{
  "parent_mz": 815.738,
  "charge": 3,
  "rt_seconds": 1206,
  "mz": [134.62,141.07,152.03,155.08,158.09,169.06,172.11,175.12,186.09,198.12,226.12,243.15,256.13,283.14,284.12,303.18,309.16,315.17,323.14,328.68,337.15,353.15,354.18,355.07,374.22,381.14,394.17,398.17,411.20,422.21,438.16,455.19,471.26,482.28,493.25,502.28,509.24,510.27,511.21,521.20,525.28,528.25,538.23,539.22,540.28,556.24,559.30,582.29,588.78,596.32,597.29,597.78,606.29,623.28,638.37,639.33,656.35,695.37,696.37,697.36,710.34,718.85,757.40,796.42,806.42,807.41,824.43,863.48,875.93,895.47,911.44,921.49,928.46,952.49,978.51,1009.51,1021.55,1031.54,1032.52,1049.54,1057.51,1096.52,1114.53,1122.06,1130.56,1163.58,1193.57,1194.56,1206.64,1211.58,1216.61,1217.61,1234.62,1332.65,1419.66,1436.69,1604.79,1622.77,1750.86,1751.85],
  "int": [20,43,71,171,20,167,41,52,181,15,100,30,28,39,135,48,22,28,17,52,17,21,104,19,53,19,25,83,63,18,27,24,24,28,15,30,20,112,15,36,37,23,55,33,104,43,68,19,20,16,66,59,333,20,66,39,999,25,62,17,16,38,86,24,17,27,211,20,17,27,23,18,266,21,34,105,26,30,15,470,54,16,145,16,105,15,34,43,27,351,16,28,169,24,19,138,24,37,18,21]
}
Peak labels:
  175.12 y1 +R
  303.18 y3 +GA
  374.22 y4 +A
  502.28 y5 +Q
  559.30 y6 +G
  656.35 y7 +P
  328.68 y7²⁺
  757.40 y8 +T
  928.46 y10 +NG
  1057.51 y11 +E
  1114.53 y12 +G
  1211.58 y13 +P
  606.29 y13²⁺
  1436.69 y16 +PGA
  718.85 y16²⁺
  1622.77 y18 +GE
  1750.86 y19 +K
  875.93 y19²⁺
  1130.56 y25²⁺
  186.09 b2 +GQ
  283.14 b3 +P
  411.20 b5 +GA
  1009.51 b11
  1163.58 b13 +PG
  582.29 b13²⁺
  1234.62 b14 +A
  911.44 y10-NH3
  1096.52 y12-H2O
  1193.57 y13-H2O
  1194.56 y13-NH3
  597.29 y13-H2O²⁺
  597.78 y13-NH3²⁺
  1419.66 y16-NH3
  710.34 y16-NH3²⁺
  1122.06 y25-NH3²⁺
  169.06 b2-NH3
  323.14 b4-NH3
  394.17 b5-NH3
  806.42 b9-NH3
  1216.61 b14-H2O
  158.09 a2
  155.08 internal-PG
  198.12 internal-QP-CO
  226.12 internal-QP
  256.13 internal-GTP
  284.12 internal-GEP
  315.17 internal-KGE
  354.18 internal-QPGA
  398.17 internal-PGEN
  455.19 internal-PGENG
  509.24 internal-PGAPGE
  510.27 internal-PGAQGV
  556.24 internal-PGENGT
  1751.85 y19 iso1
Suggested sequence: GQPGAQGVKGEPGAPGENGTPGQAGAR [99%]
Molecular formula: C100H161N35O37 | Calculated monoisotopic mass: 2444.1793 Da | Explained intensity: 71% | Cleavages seen: 18 of 26 | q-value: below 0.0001 | Species: Mus musculus | Neutral mass: 2444.192 Da

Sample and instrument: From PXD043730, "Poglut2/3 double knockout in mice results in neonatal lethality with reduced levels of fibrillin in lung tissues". Organism: Mus musculus. Protease for the digest: trypsin. MS/MS on Q Exactive, fragmentation by HCD.